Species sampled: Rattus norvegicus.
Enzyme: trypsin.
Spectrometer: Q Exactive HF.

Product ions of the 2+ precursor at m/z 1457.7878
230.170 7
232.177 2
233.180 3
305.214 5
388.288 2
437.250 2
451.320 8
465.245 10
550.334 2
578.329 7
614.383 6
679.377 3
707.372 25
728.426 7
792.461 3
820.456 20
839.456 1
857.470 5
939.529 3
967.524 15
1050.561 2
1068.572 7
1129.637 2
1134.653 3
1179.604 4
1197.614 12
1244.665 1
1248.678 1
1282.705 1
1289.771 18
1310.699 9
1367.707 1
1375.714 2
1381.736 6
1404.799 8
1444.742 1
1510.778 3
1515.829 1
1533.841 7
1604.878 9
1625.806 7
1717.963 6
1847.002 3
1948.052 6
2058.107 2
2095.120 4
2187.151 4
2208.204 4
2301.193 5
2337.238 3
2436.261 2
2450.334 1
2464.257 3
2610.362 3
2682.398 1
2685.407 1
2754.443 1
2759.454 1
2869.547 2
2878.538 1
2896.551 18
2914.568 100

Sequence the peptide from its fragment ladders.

Precursor record: m/z 1457.7878 | charge 2+ | neutral mass 2913.561 Da.

y-ion ladder, read starting at the C-terminus, from H2O plus a proton (19.018):
y1 451.320: +432.302 = K(+304.21)
y2 614.383: +163.063 = Y
y3 728.426: +114.043 = N
y4 857.470: +129.044 = E
y5 1289.771: +432.301 = K(+304.21)
y6 1404.799: +115.028 = D
y7 1533.841: +129.042 = E
y8 1604.878: +71.037 = A
y9 1717.963: +113.085 = L/I
y10 1847.002: +129.039 = E
y11 1948.052: +101.050 = T
y12 2095.120: +147.068 = F
y13 2208.204: +113.084 = L/I
y14 2337.238: +129.034 = E
y15 2450.334: +113.096 = L/I
Going from the last y ion to the whole peptide (MH+): 464.23 = C(+57.02) with the terminal +304.21

b series, N-terminal residue first, counted from a proton (1.007):
b1 465.245: +464.238 = C(+57.02) with the terminal +304.21
b2 578.329: +113.084 = L/I
b3 707.372: +129.043 = E
b4 820.456: +113.084 = L/I
b5 967.524: +147.068 = F
b6 1068.572: +101.048 = T
b7 1197.614: +129.042 = E
b8 1310.699: +113.085 = L/I
b9 1381.736: +71.037 = A
b10 1510.778: +129.042 = E
b11 1625.806: +115.028 = D
b12 2058.107: +432.301 = K(+304.21)
b13 2187.151: +129.044 = E
b14 2301.193: +114.042 = N
b15 2464.257: +163.064 = Y
From the end of the b ladder to the whole peptide (MH+, less water): 432.30 = K(+304.21)

This spectrum was matched to [+304.2071]-C[+57.0215]LELFTELAEDK[+304.2071]ENYK[+304.2071], which has a computed mass of 2913.562 Da. Telling L from I takes more than these masses.

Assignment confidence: very high
Matched peaks: y1 (451.320) | y2 (614.383) | y3 (728.426) | y4 (857.470) | y5 (1289.771) | y6 (1404.799) | y7 (1533.841) | y8 (1604.878) | y9 (1717.963) | y10 (1847.002) | y11 (1948.052) | y12 (2095.120) | y13 (2208.204) | y14 (2337.238) | y15 (2450.334) | b1 (465.245) | b2 (578.329) | b3 (707.372) | b4 (820.456) | b5 (967.524) | b6 (1068.572) | b7 (1197.614) | b8 (1310.699) | b9 (1381.736) | b10 (1510.778) | b11 (1625.806) | b12 (2058.107) | b13 (2187.151) | b14 (2301.193) | b15 (2464.257) | y4-18 (839.456) | y7-18 (1515.829) | b6-18 (1050.561) | b7-18 (1179.604) | a1 (437.250) | a2 (550.334) | a3 (679.377) | a4 (792.461) | a5 (939.529) | a8 (1282.705) | a15 (2436.261) | parent (2914.568) | cleaved tag (305.214)